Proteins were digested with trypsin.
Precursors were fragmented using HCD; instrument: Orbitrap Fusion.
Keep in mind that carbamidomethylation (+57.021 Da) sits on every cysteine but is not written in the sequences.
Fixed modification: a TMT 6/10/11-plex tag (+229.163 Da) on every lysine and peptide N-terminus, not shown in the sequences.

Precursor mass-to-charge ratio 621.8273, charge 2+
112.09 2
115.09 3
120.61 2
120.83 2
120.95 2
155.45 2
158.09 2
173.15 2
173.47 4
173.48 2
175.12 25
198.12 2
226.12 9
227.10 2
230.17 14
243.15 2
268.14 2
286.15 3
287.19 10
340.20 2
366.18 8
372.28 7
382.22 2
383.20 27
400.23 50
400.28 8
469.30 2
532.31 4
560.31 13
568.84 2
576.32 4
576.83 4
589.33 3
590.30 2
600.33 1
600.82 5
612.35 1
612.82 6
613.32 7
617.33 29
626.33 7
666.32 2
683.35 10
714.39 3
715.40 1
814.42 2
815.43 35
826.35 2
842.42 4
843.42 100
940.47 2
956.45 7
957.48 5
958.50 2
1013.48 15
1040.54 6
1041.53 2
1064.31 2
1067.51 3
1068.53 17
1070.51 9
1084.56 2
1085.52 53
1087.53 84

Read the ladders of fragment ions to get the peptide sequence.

The precursor m/z of 621.8273 at charge 2+ translates to a neutral mass of 1241.640 Da.

y fragments, read from the C-terminus, starting with one water and one proton (19.018):
y1 175.12: +156.10 = R
y3 400.23: +225.11 = tentatively P + Q, order unknown
y5 626.33: +226.10 = tentatively E + P, order unknown
y6 683.35: +57.02 = G
y8 956.45: +273.10 = tentatively C(+57.02) + L/I, or S + W, order unknown
End of the y ladder to MH+: 286.20 = G with the terminal +229.16

b ladder as read from the N-terminus, with a proton (1.007) as the base:
b1 287.19: +286.18 = G with the terminal +229.16
b2 400.28: +113.09 = L/I
b3 560.31: +160.03 = C(+57.02)
b4 617.33: +57.02 = G
b5 714.39: +97.06 = P
b6 843.42: +129.03 = E
b7 940.47: +97.05 = P
b8 1068.53: +128.06 = Q
The last b ion falls 156.11 short of MH+ minus water, which corresponds to R

The matched peptide is GLCGPEPQR, calculated mass 1241.639 Da. The ladders do not distinguish L from I.

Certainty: very strong, 99%
Ion assignments: 112.09 [immonium R-NH3], 158.09 [y1-NH3], 175.12 [y1], 198.12 [int(PQ-CO)], 226.12 [int(PQ)], 227.10 [int(PE)], 230.17 [tag ion], 286.15 [y2-NH3], 287.19 [b1], 372.28 [a2], 382.22 [y3-H2O], 383.20 [y3-NH3], 400.23 [y3], 400.28 [b2], 532.31 [a3], 560.31 [b3], 589.33 [a4], 612.82 [prec-H2O²⁺], 613.32 [prec-NH3²⁺], 617.33 [b4], 626.33 [y5], 666.32 [y6-NH3], 683.35 [y6], 714.39 [b5], 815.43 [a6], 826.35 [y7-NH3], 843.42 [b6], 940.47 [b7], 956.45 [y8], 1040.54 [a8], 1068.53 [b8]